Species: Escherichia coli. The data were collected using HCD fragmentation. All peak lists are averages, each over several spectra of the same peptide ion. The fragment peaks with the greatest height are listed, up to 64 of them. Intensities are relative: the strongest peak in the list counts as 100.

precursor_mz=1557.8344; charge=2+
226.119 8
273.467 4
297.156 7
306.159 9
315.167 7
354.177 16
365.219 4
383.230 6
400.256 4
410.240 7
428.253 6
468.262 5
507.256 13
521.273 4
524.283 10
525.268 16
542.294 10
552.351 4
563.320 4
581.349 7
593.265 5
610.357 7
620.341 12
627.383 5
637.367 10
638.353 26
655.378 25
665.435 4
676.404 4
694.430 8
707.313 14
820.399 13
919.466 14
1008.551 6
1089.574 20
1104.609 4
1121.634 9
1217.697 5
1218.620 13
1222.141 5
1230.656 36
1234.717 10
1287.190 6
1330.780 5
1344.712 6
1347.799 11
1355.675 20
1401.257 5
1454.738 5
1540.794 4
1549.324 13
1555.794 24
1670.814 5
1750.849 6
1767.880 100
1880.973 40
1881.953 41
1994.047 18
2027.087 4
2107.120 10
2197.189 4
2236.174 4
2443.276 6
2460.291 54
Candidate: GGTVLNIPQQLILPDTVHEGIVINSAEMR 99%
Modified residues: none; Formula: C136H228N38O43S; Monoisotopic mass: 3113.6543 Da; Explained intensity: 86%; Residues the ladder does not order: G1-V4, P8-Q10, G20-I21, S25-E27, M28-R29
Peaks accounted for: PQ internal 226.119 | b4-H2O 297.156 | y2 306.159 | b4 315.167 | PQQ internal 354.177 | a5 400.256 | b5-H2O 410.240 | b5 428.253 | b6-H2O 524.283 | b6-NH3 525.268 | b6 542.294 | y5 593.265 | a7 627.383 | b7-H2O 637.367 | b7-NH3 638.353 | b7 655.378 | y6 707.313 | y7 820.399 | y8 919.466 | b10 1008.551 | y10 1089.574 | b11-NH3 1104.609 | b11 1121.634 | b12-NH3 1217.697 | y11 1218.620 | y22-NH3++ 1222.141 | y22++ 1230.656 | b12 1234.717 | y23++ 1287.190 | b13-NH3 1330.780 | b13 1347.799 | y12 1355.675 | y13 1454.738 | parent-NH3++ 1549.324 | y14 1555.794 | y15 1670.814 | y16-NH3 1750.849 | y16 1767.880 | y17 1880.973 | y17 13C 1881.953 | y18 1994.047 | y19 2107.120 | y22-NH3 2443.276 | y22 2460.291